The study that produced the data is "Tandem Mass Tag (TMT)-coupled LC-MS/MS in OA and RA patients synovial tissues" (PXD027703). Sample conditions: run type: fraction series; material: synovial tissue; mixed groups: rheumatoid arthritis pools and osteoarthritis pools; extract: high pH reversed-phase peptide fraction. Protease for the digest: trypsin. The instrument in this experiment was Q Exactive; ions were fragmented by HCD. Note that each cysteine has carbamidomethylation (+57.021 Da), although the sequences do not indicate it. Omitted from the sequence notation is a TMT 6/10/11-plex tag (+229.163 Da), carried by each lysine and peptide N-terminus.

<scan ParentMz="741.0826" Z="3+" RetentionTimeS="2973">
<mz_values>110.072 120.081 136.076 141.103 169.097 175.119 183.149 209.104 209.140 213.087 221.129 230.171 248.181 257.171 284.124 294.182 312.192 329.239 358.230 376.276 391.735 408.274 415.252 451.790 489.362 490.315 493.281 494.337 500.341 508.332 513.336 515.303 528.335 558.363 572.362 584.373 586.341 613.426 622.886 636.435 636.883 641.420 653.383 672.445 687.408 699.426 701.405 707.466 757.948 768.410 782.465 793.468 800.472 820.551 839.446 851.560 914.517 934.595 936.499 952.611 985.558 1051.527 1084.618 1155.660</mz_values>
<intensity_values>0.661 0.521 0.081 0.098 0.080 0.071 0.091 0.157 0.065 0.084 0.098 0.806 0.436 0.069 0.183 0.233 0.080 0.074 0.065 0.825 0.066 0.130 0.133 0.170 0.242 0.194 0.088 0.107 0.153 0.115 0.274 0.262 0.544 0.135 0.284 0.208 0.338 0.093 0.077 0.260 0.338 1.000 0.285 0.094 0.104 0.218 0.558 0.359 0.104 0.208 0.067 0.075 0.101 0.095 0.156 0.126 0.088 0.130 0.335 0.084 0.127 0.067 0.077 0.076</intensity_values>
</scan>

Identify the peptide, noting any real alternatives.
QGLLPLTFADPADYNK 99%

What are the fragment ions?
376.276 y1
490.315 y2
653.383 y3
768.410 y4
839.446 y5
936.499 y6
1051.527 y7
358.230 b1
415.252 b2
528.335 b3
641.420 b4
851.560 b6
952.611 b7
934.595 b7-18
500.341 a3
613.426 a4
284.124 int. ADP
294.182 int. PLT-18
312.192 int. PLT
120.081 immonium F
136.076 immonium Y
230.171 cleaved tag

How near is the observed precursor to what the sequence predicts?
Calculated m/z: 741.0805; error: +2.9 ppm.